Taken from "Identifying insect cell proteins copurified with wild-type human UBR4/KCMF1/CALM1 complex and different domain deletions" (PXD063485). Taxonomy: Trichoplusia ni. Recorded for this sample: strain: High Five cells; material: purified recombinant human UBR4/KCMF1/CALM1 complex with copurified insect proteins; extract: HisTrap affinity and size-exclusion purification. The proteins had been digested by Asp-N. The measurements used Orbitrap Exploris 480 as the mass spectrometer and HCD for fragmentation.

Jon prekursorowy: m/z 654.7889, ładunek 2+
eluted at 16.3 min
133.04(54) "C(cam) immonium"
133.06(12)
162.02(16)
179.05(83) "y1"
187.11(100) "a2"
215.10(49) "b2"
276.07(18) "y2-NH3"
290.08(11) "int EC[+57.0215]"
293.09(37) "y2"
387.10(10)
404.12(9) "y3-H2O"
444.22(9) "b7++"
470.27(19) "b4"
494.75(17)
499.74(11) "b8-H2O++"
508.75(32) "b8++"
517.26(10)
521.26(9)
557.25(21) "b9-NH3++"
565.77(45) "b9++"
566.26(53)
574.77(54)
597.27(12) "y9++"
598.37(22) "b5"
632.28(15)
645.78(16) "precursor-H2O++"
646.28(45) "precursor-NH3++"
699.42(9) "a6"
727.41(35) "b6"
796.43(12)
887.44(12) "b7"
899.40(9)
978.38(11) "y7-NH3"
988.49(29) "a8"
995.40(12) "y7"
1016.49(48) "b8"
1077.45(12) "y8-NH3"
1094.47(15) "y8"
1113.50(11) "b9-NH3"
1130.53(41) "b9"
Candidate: DVVRKEC[+57.0215]ENC[+57.0215]
Confidence: 99%
Modifications: carbamidomethylation on C7 and carbamidomethylation on C10 | Monoisotopic mass: 1307.5598 Da | Explained intensity: 79% | Cleavages seen: 9 of 9 | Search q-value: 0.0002